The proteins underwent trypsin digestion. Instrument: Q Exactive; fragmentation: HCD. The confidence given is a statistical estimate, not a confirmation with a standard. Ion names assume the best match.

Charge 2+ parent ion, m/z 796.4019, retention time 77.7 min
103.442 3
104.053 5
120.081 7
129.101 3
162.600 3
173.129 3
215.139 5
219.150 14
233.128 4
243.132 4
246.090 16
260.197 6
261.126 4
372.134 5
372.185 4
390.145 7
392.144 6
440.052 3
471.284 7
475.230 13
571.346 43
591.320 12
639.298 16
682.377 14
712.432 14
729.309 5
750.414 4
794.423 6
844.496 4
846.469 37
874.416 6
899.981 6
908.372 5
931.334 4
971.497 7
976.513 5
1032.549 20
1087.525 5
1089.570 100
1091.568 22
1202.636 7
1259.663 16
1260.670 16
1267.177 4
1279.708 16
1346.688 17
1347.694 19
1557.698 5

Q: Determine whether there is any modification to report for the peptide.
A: No, none.

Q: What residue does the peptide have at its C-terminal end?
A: Lysine, i.e. K.

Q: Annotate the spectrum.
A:
* 260.197 = y2
* 571.346 = y5
* 846.469 = y7
* 1032.549 = y8
* 1089.570 = y9
* 1202.636 = y10
* 1259.663 = y11
* 1346.688 = y12
* 246.090 = b2
* 390.145 = b4
* 129.101 = y1-H2O
* 682.377 = y6-NH3
* 372.134 = b4-H2O
* 729.309 = b7-NH3
* 372.185 = internal NSGI
* 104.053 = M immonium
* 120.081 = F immonium
* 1260.670 = y11 iso1
* 1347.694 = y12 iso1

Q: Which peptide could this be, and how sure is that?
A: MNSGIGWFQPDVLK 0.99

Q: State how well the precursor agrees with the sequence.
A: Computed m/z 796.4005, giving +1.8 ppm error.

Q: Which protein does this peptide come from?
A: BPI fold-containing family B member 1 (BPIFB1, Q8TDL5), residues 410 to 423.

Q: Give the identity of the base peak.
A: Assignment for m/z 1089.570: y9, i.e. the last 9 residues (GWFQPDVLK), charge 1+.

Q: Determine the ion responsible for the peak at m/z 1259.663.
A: At m/z 1259.663 the ion is y11, which denotes the last 11 residues (GIGWFQPDVLK), charge 1+.